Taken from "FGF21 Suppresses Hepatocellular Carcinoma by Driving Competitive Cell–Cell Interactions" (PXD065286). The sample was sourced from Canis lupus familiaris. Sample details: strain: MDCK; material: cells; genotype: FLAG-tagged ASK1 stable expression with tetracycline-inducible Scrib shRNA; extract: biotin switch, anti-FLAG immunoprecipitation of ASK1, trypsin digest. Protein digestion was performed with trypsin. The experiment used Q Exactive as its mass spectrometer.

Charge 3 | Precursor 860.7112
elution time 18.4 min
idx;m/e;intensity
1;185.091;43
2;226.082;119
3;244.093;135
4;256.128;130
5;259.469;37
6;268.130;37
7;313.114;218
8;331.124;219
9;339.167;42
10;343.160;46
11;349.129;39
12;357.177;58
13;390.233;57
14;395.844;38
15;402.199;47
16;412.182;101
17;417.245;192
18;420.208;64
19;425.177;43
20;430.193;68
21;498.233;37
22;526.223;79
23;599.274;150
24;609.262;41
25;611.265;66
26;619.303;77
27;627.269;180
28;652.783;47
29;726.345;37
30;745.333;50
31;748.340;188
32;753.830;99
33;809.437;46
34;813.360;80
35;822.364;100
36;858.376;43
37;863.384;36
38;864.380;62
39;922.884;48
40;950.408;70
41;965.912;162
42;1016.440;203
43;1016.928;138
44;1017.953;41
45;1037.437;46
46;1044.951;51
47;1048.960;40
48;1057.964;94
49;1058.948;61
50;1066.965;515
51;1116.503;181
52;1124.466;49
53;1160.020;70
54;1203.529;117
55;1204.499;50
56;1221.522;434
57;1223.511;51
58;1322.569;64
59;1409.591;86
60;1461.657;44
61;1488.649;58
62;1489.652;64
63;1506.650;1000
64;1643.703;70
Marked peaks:
ion	m/z
y3 +LER	417.245
y5 +SD	619.303
y6 +E	748.340
y7 +D	863.384
y8 +S	950.408
y9 +S	1037.437
y10 +S	1124.466
y11 +P	1221.522
y11 2+	611.265
y12 +T	1322.569
y13 +S	1409.591
y14 +P	1506.650
y14 2+	753.830
y15 +H	1643.703
y15 2+	822.364
y18 2+ +SEA	965.912
y19 2+ +T	1016.440
y20 2+ +T	1066.965
y21 2+ +V	1116.503
y22 2+ +S	1160.020
b4	349.129
y11-NH3	1204.499
y12-H2O 2+	652.783
y14-H2O	1488.649
y14-NH3	1489.652
y15-H2O 2+	813.360
y20-H2O 2+	1057.964
b3-H2O	244.093
b4-H2O	331.124
b5-H2O	430.193
internal PS	185.091
internal SEAH	425.177
Leading candidate: SSSSVTTSEAHPSTPSSSDESDLER (0.99)
Modifications: none
Molecular formula: C101H162N30O49
Precursor mass error: +0.4 ppm
Observed mass: 2579.112 Da
Order taken from the database: S8-A10, S21-D22, L23-R25